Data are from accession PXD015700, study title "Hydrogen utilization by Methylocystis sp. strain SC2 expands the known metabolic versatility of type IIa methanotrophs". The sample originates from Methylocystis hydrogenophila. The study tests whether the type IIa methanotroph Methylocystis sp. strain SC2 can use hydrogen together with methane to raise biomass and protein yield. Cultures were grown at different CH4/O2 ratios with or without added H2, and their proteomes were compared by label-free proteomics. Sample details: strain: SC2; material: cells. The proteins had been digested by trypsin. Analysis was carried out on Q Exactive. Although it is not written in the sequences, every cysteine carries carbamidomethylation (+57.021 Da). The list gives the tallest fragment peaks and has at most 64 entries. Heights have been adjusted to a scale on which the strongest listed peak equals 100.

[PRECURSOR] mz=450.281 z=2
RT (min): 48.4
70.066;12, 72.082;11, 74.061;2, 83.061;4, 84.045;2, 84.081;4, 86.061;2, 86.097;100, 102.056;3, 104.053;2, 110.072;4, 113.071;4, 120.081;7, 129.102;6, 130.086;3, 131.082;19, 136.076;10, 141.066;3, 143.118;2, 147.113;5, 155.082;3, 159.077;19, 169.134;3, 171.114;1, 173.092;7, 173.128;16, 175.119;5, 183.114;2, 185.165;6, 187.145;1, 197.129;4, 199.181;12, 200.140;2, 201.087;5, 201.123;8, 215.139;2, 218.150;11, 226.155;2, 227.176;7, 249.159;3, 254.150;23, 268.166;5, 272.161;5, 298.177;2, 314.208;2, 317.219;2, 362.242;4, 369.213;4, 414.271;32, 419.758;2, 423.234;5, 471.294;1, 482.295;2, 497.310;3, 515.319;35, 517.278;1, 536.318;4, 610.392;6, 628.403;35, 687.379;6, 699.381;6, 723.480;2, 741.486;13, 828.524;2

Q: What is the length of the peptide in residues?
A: Residues: 9.

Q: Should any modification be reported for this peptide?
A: No.

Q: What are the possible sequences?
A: ASLLTPVAK 0.99

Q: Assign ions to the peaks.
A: 147.11: y1, 218.15: y2, 317.22: y3, 414.27: y4, 515.32: y5, 628.40: y6, 741.49: y7, 828.52: y8, 159.08: b2, 272.16: b3, 129.10: y1-H2O, 130.09: y1-NH3, 200.14: y2-H2O, 201.12: y2-NH3, 497.31: y5-H2O, 249.16: y5-H2O++, 610.39: y6-H2O, 723.48: y7-H2O, 362.24: y7-H2O++, 141.07: b2-H2O, 254.15: b3-H2O, 131.08: a2, 143.12: internal VA-CO, 169.13: internal PV-CO, 171.11: internal VA, 187.15: internal LT-CO, 197.13: internal PV, 199.18: internal LL-CO, 215.14: internal LT, 227.18: internal LL, 268.17: internal PVA, 298.18: internal TPV, 314.21: internal SLL, 369.21: internal TPVA, 70.07: immonium P, 72.08: immonium V, 74.06: immonium T, 84.08: immonium K-NH3, 86.10: immonium L/I

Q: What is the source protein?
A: 3-methylmercaptopropionyl-CoA dehydrogenase (EHO51_09075, A0A3G8M6X6, Methylocystis rosea), residues 386 to 394 (other genes whose proteins hold it: 1).

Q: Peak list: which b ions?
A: b2 and b3.

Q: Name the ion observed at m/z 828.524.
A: The m/z 828.524 peak is y8, meaning the last 8 residues (SLLTPVAK), charge 1+.

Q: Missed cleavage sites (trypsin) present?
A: Zero missed sites.